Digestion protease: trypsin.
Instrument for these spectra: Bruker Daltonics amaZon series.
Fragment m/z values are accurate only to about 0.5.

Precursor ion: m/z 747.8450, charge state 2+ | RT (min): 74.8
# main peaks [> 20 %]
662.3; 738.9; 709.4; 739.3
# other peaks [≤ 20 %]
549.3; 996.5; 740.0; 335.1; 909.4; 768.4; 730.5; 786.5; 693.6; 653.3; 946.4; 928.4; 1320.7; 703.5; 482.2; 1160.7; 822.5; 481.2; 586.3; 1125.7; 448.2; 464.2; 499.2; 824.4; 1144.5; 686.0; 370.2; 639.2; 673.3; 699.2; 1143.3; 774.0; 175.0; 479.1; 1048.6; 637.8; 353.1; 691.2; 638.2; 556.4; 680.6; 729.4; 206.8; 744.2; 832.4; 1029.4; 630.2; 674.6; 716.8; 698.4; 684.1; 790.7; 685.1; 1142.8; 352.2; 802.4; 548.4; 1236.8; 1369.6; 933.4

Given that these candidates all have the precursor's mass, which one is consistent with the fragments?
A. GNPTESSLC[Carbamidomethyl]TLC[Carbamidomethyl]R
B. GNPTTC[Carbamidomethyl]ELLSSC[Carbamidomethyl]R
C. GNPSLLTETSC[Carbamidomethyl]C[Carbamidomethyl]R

GNPTESSLC[Carbamidomethyl]TLC[Carbamidomethyl]R, choice A. Compare the matched b and y ions: 18 for A, 7 for B and 5 for C.

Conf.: 0.99
Fragment ions: 335.1 is y2+ | 370.2 is b4+ | 448.2 is y3+ | 481.2 is b5-H2O+ | 482.2 is b5-NH3+ | 549.3 is y4+ | 586.3 is b6+ | 653.3 is y11-H2O++ | 662.3 is y11++ | 673.3 is b7+ | 709.4 is y5+ | 738.9 is parent-H2O++ | 768.4 is b8-H2O+ | 786.5 is b8+ | 822.5 is y6+ | 909.4 is y7+ | 928.4 is b9-H2O+ | 946.4 is b9+ | 996.5 is y8+ | 1125.7 is y9+ | 1160.7 is b11+ | 1320.7 is b12+